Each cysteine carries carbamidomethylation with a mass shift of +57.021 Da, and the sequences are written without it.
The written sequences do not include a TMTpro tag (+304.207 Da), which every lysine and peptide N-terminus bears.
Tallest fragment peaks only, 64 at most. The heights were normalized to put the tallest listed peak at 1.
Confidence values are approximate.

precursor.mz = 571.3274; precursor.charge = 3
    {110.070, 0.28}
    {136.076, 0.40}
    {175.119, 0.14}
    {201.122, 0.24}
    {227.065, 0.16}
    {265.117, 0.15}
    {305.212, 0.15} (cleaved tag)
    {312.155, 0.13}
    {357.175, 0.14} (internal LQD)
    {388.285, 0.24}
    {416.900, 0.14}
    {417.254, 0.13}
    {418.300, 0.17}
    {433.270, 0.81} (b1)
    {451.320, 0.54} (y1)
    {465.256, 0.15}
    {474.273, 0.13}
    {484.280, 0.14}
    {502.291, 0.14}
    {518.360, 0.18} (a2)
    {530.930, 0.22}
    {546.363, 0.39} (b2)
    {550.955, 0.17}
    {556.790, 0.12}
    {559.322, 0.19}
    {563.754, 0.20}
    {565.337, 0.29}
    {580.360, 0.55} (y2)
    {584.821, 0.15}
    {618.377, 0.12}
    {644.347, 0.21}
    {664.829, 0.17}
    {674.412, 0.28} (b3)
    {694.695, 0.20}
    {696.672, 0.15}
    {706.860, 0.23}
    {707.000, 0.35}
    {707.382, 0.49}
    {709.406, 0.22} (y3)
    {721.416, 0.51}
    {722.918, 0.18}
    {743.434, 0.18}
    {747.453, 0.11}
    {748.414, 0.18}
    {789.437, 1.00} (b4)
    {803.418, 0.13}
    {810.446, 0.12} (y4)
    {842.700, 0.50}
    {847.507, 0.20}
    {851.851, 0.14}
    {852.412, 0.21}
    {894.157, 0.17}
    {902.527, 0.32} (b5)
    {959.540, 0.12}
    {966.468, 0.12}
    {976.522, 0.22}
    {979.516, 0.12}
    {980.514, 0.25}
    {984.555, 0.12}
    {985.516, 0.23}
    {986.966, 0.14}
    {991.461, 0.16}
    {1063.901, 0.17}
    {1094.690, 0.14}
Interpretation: QLQDLTEEK
Confidence in the match: secure, 99%
PTMs: only the fixed ones
Calculated mass: 1710.9649 Da
Bond coverage: 8 of 8
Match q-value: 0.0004
Protein: ERC protein 2 (ERC2, O15083)
Protein's organism: Homo sapiens
Neutral mass: 1710.960 Da

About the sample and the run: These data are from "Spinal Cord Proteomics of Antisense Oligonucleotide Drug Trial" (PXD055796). The origin of the sample is Homo sapiens. Sample details: run type: fraction series; material: spinal cord tissue; extract: high-pH reversed-phase peptide fraction; fraction: 62. Proteins were digested with trypsin. Data were collected with HCD fragmentation on Orbitrap Astral.